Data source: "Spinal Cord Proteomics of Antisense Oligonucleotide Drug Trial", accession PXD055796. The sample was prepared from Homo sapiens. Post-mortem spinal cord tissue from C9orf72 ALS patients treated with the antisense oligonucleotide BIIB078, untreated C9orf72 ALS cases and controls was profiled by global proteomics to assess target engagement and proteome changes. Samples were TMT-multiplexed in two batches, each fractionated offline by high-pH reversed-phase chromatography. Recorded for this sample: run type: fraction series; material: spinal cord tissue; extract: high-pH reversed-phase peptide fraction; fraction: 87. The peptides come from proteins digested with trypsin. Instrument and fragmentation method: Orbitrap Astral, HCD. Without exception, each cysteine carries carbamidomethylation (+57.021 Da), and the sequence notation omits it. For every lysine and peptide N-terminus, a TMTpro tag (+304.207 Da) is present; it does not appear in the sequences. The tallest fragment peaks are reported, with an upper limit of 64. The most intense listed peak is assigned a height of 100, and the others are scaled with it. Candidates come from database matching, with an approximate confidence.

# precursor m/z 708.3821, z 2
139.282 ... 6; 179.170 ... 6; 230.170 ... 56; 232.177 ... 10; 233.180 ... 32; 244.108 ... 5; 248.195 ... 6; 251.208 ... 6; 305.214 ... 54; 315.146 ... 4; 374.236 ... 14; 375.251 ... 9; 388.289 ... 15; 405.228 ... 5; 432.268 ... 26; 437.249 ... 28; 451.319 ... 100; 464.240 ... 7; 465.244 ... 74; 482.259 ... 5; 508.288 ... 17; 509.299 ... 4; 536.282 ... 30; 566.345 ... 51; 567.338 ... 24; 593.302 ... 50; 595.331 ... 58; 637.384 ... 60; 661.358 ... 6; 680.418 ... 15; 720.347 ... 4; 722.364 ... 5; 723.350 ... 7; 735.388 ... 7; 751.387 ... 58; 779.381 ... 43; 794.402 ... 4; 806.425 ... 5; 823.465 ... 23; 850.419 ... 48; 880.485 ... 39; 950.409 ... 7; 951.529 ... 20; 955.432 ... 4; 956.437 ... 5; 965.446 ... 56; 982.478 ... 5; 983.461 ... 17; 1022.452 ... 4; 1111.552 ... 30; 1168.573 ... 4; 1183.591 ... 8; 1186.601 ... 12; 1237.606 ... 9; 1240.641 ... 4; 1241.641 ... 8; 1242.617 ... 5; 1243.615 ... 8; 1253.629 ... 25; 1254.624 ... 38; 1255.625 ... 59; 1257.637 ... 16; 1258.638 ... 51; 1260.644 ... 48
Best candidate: CAGWADK
Match probability: 0.99
Close rivals: none found
Chemical formula: C50[13C]14H100N12[15N]4O17S
Calculated mass: 1414.7524 Da
Bonds covered: 6 of 6
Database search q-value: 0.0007
Termini: one end was not made by the enzyme
Stretches of unproven order: none
Fragment matches:
m/z 244.108: internal GW
m/z 305.214: whole tag
m/z 315.146: internal AGW
m/z 437.249: a1
m/z 451.319: y1
m/z 465.244: b1
m/z 508.288: a2
m/z 536.282: b2
m/z 566.345: y2
m/z 593.302: b3
m/z 637.384: y3
m/z 751.387: a4
m/z 779.381: b4
m/z 823.465: y4
m/z 850.419: b5
m/z 880.485: y5
m/z 951.529: y6
m/z 965.446: b6